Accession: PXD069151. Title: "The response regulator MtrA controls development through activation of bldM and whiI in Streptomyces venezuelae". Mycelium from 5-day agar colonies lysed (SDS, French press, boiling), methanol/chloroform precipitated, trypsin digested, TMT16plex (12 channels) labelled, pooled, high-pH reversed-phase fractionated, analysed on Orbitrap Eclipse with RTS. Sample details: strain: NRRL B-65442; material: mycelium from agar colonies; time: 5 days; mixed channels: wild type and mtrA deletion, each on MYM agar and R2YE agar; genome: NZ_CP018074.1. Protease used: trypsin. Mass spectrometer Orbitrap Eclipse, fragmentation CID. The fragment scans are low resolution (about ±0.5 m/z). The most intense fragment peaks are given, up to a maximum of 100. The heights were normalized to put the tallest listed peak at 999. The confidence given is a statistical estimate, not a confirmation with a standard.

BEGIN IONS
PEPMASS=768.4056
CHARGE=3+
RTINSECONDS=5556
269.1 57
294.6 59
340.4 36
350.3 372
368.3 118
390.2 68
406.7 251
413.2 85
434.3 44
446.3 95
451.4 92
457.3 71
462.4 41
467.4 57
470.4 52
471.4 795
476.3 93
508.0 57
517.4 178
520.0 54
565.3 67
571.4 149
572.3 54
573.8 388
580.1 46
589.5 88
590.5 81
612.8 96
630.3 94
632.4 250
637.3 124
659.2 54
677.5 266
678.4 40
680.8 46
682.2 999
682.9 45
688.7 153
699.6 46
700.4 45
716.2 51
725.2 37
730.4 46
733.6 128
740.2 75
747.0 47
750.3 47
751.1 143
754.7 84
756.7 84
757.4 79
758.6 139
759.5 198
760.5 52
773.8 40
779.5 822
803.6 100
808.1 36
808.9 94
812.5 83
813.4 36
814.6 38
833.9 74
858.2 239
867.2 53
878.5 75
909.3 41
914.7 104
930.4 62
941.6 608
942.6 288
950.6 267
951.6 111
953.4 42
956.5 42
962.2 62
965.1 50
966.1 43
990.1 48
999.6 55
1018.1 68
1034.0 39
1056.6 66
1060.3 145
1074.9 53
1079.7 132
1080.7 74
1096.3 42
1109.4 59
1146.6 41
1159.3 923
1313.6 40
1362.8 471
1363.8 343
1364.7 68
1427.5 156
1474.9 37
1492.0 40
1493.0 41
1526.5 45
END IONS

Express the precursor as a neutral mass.
Multiplying (m/z − 1.00728) by 3 gives a neutral mass of 2302.195 Da.

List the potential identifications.
[+304.2071]-EHQLEPWEFDVLTSLR
How sure: 0.99

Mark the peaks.
y11++ (682.2), b5++ (471.4), b5 (941.6), y11 (1362.8), b3++ (350.3), y11 isotope (1363.8), b5 isotope (942.6), y8 (950.6), b8++ (677.5), b4++ (406.7), b11++ or y14-H2O++ (858.2), y6 (688.7), b2 (571.4), b9++ (751.1), y9 (1079.7), y8 isotope (951.6), b12++ (914.7), y7 (803.6), b7++ (612.8), y4 (476.3), y5 (589.5), b4 (812.5), y9 isotope (1080.7), b2 isotope (572.3), b6++ (520.0), y14++ (867.2), b13++ (965.1), b3 (699.6), b1 (434.3), b4 isotope (813.4)

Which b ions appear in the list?
b1, b2, b3, b4, b5, b6, b7, b8, b9, b12 and b13.

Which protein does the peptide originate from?
MarR family transcriptional regulator (DEJ46_23840, A0A5P2ATZ9), residues 47 to 62.